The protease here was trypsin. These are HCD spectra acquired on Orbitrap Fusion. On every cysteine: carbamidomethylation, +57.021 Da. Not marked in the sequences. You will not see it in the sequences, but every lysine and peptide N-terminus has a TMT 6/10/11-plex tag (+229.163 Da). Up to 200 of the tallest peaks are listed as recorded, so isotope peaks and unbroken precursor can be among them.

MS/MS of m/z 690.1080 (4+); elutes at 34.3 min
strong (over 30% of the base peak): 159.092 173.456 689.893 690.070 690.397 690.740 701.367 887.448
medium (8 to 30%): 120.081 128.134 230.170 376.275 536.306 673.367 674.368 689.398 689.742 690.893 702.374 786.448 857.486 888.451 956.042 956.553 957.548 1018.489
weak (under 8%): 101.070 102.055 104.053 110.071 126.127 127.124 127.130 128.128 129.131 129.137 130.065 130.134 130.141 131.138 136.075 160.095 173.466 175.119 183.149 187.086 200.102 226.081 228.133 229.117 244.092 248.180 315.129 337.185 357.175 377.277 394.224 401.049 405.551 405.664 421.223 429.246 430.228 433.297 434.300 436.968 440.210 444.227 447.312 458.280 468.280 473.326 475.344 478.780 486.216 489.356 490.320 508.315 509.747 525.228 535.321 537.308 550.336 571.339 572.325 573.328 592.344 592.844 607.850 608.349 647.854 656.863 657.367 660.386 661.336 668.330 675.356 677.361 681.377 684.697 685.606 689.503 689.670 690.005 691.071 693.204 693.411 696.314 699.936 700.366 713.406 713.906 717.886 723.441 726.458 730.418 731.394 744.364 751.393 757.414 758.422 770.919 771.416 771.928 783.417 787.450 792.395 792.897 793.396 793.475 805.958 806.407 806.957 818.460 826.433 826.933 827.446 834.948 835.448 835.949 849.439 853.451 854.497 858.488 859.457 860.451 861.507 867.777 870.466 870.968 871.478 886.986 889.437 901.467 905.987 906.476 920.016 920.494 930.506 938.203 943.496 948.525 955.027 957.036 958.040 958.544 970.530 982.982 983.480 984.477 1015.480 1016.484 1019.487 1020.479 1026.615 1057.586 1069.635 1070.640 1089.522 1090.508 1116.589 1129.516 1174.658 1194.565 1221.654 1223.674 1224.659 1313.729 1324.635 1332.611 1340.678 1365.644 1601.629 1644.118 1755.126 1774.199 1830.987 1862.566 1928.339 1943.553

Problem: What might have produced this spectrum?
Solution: EVNEWMAQDLENIVAIHCK, 0.99

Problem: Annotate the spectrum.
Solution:
b4 701.367
b5 887.448
imm. W 159.092
y3 673.367
y5 857.486
y6 956.553
y1 376.275
y6 M+1 957.548
y2 536.306
b4 M+1 702.374
b6 1018.489
b5 M+1 888.451
y4 786.448
cleaved tag 230.170
y3 M+1 674.368
reporter ion 128.134
y13++ M+1 870.968
b3 572.325
reporter ion 129.137
imm. M 104.053
reporter ion 130.141
y11++ 770.919
y12++ M+1 835.448
y13++ 870.466
reporter ion 131.138
y9++ M+1 657.367
reporter ion 127.124
y5++ 429.246
reporter ion 128.128
reporter ion 126.127
y4 M+1 787.450
y6++ 478.780
reporter ion 127.130
y12-NH3++ 826.433
y5 M+1 858.488
reporter ion 129.131
internal NE 244.092
internal QDL 357.175
b2 458.280
y10++ 713.406
reporter ion 130.134
b7 1089.522
y8++ M+1 592.844
y11++ M+1 771.416
y8++ 592.344
imm. W M+1 160.095
y6 M+2 958.544
y2 M+1 537.308
y3++ 337.185
b6 M+1 1019.487
y9++ 656.863
y12++ 834.948
internal AQD 315.129
y10++ M+1 713.906
y1 M+1 377.277
y12-NH3++ M+1 826.933
internal NI 228.133
y12++ M+2 835.949
y7 1069.635
imm. E 102.055
internal QDLE 486.216
internal NE-H2O 226.081
internal AQ 200.102
y7++ 535.321
parent-H2O++++ 685.606
y7 M+1 1070.640
internal DL 229.117
b9 1332.611
y9-H2O++ 647.854
imm. Q 101.070
b3 M+1 573.328
imm. H 110.071